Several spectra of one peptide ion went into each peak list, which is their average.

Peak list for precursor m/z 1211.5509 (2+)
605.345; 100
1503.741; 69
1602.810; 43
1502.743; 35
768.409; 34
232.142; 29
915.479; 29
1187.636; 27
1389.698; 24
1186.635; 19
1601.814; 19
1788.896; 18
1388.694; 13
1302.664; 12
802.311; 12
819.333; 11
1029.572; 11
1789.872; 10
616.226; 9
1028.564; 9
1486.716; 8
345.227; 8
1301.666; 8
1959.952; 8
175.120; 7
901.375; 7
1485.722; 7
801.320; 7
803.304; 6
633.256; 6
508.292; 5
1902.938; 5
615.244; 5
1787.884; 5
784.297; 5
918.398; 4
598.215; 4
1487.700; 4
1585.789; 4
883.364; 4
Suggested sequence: SASDTGNW(triox)VNADGAIFYPYIGR, high, 90%
Modifications: trioxidation on W8; Elemental formula: C107H152N28O37; Calculated mass: 2421.0873 Da; Protein: Putative polysaccharide export protein GfcE (gfcE, P0A932); Protein's organism: Escherichia coli; Order not shown by the fragments: S1-N7, W8-A14
What each peak is:
605.345; 100 y5
1503.741; 69 none
1602.810; 43 none
1502.743; 35 none
768.409; 34 y6
232.142; 29 y2
915.479; 29 y7
1187.636; 27 none
1389.698; 24 none
1186.635; 19 none
1601.814; 19 none
1788.896; 18 none
1388.694; 13 none
1302.664; 12 none
802.311; 12 none
819.333; 11 none
1029.572; 11 y8 13C
1789.872; 10 y15
616.226; 9 b7-NH3
1028.564; 9 y8
1486.716; 8 none
345.227; 8 y3
1301.666; 8 none
1959.952; 8 none
175.120; 7 y1
901.375; 7 none
1485.722; 7 none
801.320; 7 none
803.304; 6 none
633.256; 6 b7
508.292; 5 y4
1902.938; 5 none
615.244; 5 b7-H2O
1787.884; 5 none
784.297; 5 none
918.398; 4 none
598.215; 4 none
1487.700; 4 none
1585.789; 4 none
883.364; 4 none

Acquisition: The specimen is from Escherichia coli. Dissociation method: HCD.